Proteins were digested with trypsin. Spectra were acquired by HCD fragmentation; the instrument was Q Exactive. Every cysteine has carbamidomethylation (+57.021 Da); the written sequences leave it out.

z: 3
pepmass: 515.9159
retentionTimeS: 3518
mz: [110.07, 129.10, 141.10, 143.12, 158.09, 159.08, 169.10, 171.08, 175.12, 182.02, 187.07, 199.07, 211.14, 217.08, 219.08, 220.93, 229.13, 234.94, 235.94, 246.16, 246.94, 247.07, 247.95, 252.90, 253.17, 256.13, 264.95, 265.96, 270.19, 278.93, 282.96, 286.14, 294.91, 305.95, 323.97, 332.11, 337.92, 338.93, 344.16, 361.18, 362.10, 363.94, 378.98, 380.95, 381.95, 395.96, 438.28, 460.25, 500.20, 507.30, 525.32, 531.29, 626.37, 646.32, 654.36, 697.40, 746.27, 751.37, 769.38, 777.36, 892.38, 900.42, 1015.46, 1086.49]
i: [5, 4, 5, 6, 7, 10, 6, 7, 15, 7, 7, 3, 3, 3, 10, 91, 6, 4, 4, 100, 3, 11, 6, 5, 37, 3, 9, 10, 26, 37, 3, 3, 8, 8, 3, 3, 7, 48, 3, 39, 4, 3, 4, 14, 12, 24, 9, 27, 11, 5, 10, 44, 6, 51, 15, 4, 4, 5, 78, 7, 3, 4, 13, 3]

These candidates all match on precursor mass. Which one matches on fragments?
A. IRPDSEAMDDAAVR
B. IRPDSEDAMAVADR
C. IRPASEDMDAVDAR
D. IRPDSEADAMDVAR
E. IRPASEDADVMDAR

IRPASEDMDAVDAR (C).

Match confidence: 99%
Ion assignments:
internal PA-CO	141.10
y1-NH3	158.09
internal AS	159.08
internal PA	169.10
y1	175.12
internal DA	187.07
internal SE-H2O	199.07
internal SE	217.08
internal DM-CO	219.08
y2-NH3	229.13
y2	246.16
internal DM	247.07
b2-NH3	253.17
internal PAS	256.13
b2	270.19
internal DAV	286.14
internal SED	332.11
y3-NH3	344.16
y3	361.18
internal DMD	362.10
b4	438.28
y4	460.25
internal PASED	500.20
b5-H2O	507.30
b5	525.32
y5	531.29
a6	626.37
y6	646.32
b6	654.36
b7-H2O	751.37
b7	769.38
y7	777.36
y8	892.38
b8	900.42
b9	1015.46
b10	1086.49